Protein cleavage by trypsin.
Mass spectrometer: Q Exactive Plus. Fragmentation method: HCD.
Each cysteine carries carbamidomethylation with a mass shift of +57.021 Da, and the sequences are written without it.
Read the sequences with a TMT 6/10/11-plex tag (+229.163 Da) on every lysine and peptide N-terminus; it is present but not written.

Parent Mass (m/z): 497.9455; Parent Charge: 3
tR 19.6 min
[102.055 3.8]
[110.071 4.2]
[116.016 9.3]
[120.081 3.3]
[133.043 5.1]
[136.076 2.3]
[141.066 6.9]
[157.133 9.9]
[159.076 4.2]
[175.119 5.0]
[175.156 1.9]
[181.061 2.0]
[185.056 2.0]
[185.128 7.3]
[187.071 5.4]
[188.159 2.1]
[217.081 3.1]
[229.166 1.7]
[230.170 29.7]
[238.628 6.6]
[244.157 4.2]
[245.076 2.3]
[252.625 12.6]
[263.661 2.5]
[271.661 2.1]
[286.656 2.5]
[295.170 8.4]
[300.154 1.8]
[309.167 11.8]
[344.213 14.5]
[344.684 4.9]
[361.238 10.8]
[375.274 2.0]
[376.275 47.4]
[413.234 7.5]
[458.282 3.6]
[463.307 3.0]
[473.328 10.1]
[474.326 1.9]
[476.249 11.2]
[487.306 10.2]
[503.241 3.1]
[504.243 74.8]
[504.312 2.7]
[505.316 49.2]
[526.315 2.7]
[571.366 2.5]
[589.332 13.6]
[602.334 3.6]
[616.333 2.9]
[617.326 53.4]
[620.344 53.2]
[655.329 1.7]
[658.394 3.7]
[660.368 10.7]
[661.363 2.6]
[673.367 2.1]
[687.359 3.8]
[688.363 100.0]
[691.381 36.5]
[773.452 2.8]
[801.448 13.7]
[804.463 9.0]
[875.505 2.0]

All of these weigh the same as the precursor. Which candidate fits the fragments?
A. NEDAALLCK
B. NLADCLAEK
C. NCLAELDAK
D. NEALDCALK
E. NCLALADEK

Answer: E
Matched b and y ions: 2 for A, 3 for B, 7 for C, 2 for D and 11 for E.

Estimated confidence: secure
Matched peaks: imm(E) at 102.06, imm(C(cam)) at 133.04, internal LA-CO at 157.13, internal AD-CO at 159.08, internal LA at 185.13, internal AD at 187.07, internal DE-CO at 217.08, intact tag at 230.17, y2-H2O++ at 244.16, internal DE at 245.08, internal LAD at 300.15, b1 at 344.21, y1 at 376.28, a2 at 476.25, y2-H2O at 487.31, b2 at 504.24, y2 at 505.32, a3 at 589.33, y3-H2O at 602.33, b3 at 617.33, y3 at 620.34, a4 at 660.37, y4-H2O at 673.37, b4 at 688.36, y4 at 691.38, a5 at 773.45, b5 at 801.45, y5 at 804.46, y6 at 875.51